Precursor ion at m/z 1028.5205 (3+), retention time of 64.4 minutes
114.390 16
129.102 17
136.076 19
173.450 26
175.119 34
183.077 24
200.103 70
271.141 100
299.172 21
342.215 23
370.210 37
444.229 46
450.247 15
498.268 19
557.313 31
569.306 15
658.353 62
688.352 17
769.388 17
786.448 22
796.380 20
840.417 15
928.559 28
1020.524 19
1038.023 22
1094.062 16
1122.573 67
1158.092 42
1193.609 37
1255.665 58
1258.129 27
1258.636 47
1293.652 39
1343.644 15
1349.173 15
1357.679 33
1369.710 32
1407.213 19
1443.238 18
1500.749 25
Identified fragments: 175.119 y1 | 183.077 b2-NH3 | 200.103 b2 | 271.141 b3 | 299.172 internal-QAV | 342.215 a4 | 370.210 b4 | 498.268 b5 | 569.306 b6 | 658.353 y6 | 769.388 b8 | 786.448 y7 | 840.417 b9 | 1094.062 y19(2+) | 1122.573 y20(2+) | 1158.092 y21(2+) | 1193.609 y22(2+) | 1258.129 y23(2+) | 1258.636 y23(2+) 13C | 1293.652 y24(2+) | 1349.173 y25-NH3(2+) | 1357.679 y25(2+) | 1407.213 y26(2+)
Possible sequences:
  AQAVQAEAAGLEC(+57.02)TTDMNPILLKPSGELR, probability 90%
Molecular formula: C130H219N37O45S2
Precursor error: -1.0 ppm
Explained intensity: 65%
Bonds covered: 12 of 28
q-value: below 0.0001
Neutral mass: 3082.540 Da
Order not shown by the fragments: A1-Q2, L11-L22, P24-L28

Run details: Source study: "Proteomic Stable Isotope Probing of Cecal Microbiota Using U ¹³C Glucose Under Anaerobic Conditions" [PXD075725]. Proteins extracted from anaerobic cultures, FASP trypsin digestion (30 kDa filters), desalted; 1 µg peptides on XSelect CSH C18 nanoLC, 90 min gradient, Orbitrap Fusion DDA, HCD MS2 at 30,000 resolution, 5 m/z isolation window. Sample conditions: organism: mouse cecal microbiota; treatment: 100% U-13C glucose labelling; medium: deoxygenated M9 medium with 0.3 g/L sodium thioglycolate; setting: anaerobic incubation. Proteolytic enzyme: trypsin. Run on Orbitrap Fusion Lumos, fragmented with HCD.